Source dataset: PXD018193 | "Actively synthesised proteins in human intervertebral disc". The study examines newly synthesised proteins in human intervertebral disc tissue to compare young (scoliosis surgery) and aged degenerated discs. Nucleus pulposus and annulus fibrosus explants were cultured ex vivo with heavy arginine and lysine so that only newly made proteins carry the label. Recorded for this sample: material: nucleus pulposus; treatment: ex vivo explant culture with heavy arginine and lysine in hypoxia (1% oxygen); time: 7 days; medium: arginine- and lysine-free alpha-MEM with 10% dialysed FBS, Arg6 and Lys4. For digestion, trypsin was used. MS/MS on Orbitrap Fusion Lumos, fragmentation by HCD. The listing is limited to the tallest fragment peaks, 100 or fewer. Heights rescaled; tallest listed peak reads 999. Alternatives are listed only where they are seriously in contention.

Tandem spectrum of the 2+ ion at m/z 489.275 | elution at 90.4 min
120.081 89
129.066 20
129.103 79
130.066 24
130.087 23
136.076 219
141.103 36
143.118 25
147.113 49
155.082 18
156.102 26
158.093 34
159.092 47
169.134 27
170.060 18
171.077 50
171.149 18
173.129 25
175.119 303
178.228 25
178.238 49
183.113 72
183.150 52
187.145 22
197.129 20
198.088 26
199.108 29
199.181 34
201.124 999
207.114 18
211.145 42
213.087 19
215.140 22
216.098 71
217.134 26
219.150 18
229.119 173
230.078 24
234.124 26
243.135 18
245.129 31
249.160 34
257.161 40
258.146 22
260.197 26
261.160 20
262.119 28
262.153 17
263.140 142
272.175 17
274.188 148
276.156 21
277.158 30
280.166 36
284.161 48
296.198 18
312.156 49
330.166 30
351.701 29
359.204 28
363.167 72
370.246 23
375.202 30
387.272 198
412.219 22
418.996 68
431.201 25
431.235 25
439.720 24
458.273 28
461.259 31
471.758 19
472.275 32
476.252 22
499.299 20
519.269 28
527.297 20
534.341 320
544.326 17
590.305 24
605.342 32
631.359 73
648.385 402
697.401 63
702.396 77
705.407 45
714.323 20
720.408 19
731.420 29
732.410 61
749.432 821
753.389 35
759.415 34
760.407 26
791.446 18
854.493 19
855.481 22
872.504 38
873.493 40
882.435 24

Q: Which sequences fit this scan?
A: {"DLTNFLVR": 0.99}

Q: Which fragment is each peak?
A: a_2 (201.12), y_6 (749.43), y_5 (648.39), y_4 (534.34), y_1 (175.12), y_3 (387.27), b_2 (229.12), y_2 (274.19), imm F (120.08), y_5-NH3 (631.36), int TNF (363.17), int TN (216.10), y_6-NH3 (732.41), b_3-H2O (312.16), y_2-NH3 (257.16), y_1-NH3 (158.09), int NFL (375.20), b_3 (330.17), y_6-H2O (731.42), int NF (262.12), int NF-CO (234.12), int TN-H2O (198.09), y_3-NH3 (370.25), int LTNF (476.25), int LT-CO (187.15), int LT (215.14), int FL (261.16), int LT-H2O (197.13)

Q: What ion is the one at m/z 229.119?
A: m/z 229.119 is assigned as b_2, that is, the first 2 residues (DL), charge 1+.

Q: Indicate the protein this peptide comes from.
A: Fibronectin (FN1, P02751), residues 1385 to 1392.